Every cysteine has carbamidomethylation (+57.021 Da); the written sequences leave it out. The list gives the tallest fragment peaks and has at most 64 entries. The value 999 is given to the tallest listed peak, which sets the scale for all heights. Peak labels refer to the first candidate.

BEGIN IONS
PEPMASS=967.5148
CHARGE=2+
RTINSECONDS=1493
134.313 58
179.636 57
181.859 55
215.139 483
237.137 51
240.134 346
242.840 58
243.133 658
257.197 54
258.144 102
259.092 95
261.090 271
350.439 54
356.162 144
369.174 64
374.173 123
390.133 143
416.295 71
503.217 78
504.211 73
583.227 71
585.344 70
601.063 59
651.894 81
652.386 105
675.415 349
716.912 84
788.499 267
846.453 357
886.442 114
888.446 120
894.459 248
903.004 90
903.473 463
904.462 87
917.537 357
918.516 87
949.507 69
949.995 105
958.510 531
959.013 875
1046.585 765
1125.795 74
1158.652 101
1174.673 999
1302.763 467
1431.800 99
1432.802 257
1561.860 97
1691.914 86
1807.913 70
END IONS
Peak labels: 1174.673 (y10), 959.013 (precursor-NH3^2), 1046.585 (y9), 243.133 (b2), 958.510 (precursor-H2O^2), 215.139 (a2), 1302.763 (y11), 846.453 (y14^2), 917.537 (y8), 675.415 (y6), 240.134 (int(EK-H2O)), 261.090 (int(ME)), 788.499 (y7), 894.459 (b15^2), 356.162 (b3-H2O), 390.133 (int(MEE)), 374.173 (b3), 888.446 (b7), 258.144 (int(EK)), 1431.800 (y12), 259.092 (int(EE)), 903.004 (y15^2), 1691.914 (y14), 651.894 (y11^2), 503.217 (b4), 416.295 (y3), 257.197 (int(KK))
Candidate sequences:
#1 ELMEEKKEEITGTLRK, 99%
Formula: C82H144N22O29S
Error: -2.1 ppm
Explained intensity: 78%
Backbone bonds with an ion: 12 of 15
Protein: Talin-1 (TLN1, Q9Y490)
Position in protein: 132-147
Precursor neutral mass: 1933.015 Da
Stretches of unproven order: T11-T13, L14-R15

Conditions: The biological material was derived from Homo sapiens. Recorded for this sample: clinical group: rheumatoid arthritis; material: CD4+ T cells; method: LC-MS/MS Q Exactive. Protease for the digest: trypsin. For these spectra the fragmentation method was HCD.